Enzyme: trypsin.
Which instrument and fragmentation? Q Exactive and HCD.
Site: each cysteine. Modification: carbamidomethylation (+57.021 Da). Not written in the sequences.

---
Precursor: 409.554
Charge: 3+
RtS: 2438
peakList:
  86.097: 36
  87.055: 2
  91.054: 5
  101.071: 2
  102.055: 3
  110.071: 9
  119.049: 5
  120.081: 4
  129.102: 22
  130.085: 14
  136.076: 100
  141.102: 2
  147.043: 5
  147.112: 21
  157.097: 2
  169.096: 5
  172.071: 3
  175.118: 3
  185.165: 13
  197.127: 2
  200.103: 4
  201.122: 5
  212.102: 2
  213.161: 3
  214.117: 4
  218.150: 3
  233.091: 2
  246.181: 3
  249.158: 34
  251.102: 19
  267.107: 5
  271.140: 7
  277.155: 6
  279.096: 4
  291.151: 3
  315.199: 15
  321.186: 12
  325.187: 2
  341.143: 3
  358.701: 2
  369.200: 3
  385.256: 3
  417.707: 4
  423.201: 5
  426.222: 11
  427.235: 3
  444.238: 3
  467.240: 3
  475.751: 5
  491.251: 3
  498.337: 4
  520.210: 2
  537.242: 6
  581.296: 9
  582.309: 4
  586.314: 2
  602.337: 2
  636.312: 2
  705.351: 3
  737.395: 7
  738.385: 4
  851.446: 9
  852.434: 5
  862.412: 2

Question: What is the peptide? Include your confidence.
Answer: YLVNGVHEPAK, very strong

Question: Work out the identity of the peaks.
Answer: {"136.076": "immonium Y", "86.097": "immonium L/I", "249.158": "a2", "129.102": "y1-H2O", "147.112": "y1", "315.199": "y3", "130.085": "y1-NH3", "185.165": "internal-LV-CO", "426.222": "y8 2+", "581.296": "y5", "110.071": "immonium H", "851.446": "y8", "737.395": "y7", "271.140": "internal-VNG", "277.155": "b2", "267.107": "internal-HE", "201.122": "y2-NH3", "169.096": "internal-PA", "423.201": "internal-GVHE", "475.751": "y9 2+", "417.707": "y8-NH3 2+", "214.117": "y4-NH3 2+", "467.240": "y9-NH3 2+", "369.200": "y7 2+", "218.150": "y2", "444.238": "y4", "172.071": "internal-NG", "213.161": "internal-LV", "291.151": "y5 2+", "102.055": "immonium E", "157.097": "internal-GV", "87.055": "immonium N", "141.102": "internal-PA-CO"}

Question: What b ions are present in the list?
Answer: b2.

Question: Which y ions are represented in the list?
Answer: y1, y2, y3, y4, y5, y7, y8 and y9.

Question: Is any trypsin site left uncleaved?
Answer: Zero.